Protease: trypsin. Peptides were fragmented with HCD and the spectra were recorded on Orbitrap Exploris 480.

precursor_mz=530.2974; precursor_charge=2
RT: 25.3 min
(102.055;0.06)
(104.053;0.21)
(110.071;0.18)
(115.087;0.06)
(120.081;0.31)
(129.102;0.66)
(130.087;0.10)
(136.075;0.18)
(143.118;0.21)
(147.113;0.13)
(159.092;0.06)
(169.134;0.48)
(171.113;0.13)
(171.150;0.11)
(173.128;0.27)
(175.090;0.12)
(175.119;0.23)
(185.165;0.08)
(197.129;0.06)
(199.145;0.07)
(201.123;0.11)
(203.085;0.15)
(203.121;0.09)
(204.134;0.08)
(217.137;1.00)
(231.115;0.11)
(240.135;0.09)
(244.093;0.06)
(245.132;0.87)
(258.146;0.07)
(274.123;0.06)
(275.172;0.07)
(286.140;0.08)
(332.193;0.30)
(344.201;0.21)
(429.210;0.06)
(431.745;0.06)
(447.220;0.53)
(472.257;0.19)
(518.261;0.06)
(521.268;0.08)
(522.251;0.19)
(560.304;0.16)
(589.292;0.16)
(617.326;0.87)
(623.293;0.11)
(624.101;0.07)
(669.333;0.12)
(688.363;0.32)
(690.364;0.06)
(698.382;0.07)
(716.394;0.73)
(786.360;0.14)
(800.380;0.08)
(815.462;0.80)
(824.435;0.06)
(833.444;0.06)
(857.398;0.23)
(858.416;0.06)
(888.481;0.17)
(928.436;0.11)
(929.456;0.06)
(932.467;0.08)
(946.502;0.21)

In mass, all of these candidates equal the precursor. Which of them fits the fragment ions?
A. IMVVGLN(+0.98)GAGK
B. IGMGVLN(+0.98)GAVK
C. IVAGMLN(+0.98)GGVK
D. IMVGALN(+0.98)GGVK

A, IMVVGLN(+0.98)GAGK.

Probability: 0.99
Explained peaks:
  104.053 Imm-M
  129.102 y1-H2O
  130.087 y1-NH3
  143.118 internal GL-CO
  147.113 y1
  171.113 internal GL
  171.150 internal VV-CO
  199.145 internal VV
  203.121 internal MV-CO
  204.134 y2
  217.137 a2
  231.115 internal MV
  244.093 internal N(+0.98)GA
  245.132 b2
  258.146 y3-NH3
  275.172 y3
  286.140 internal GLN(+0.98)
  332.193 y4
  344.201 b3
  447.220 y5
  560.304 y6
  617.326 y7
  716.394 y8
  815.462 y9
  946.502 y10